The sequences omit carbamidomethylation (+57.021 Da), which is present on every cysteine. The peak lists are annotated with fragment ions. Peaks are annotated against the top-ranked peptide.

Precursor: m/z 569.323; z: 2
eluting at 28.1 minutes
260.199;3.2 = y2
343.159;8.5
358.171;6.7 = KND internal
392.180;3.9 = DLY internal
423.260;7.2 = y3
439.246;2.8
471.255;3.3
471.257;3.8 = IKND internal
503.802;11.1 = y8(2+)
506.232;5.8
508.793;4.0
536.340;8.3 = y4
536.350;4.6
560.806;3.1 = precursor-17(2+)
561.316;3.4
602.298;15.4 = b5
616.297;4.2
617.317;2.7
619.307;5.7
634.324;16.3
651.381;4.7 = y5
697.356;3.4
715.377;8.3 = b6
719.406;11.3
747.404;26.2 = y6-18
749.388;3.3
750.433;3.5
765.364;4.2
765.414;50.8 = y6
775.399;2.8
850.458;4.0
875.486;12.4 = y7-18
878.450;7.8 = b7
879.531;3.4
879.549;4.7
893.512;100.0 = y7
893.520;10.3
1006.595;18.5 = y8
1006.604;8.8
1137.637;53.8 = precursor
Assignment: MIKNDLYLK
Probability correct: 0.99
Modifications: none
Theoretical neutral mass: 1136.6264 Da
Intensity explained: 74%
Cleavages seen: 7 of 8
Protein match: Uroporphyrinogen decarboxylase (hemE, A0A3M7LEF6)
Location: 1-9
Taxon: Chryseobacterium nematophagum
Measured neutral mass: 1136.631 Da
Residues whose order the peaks leave open: L8-K9

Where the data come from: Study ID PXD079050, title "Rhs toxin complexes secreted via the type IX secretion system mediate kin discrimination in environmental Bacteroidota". Sample organism: Chryseobacterium nematophagum. Experimental condition: material: culture supernatant (secreted proteins); genotype: wild type; time: overnight culture; extract: TCA precipitation. The protein sample was treated with trypsin for digestion. Recorded on timsTOF HT.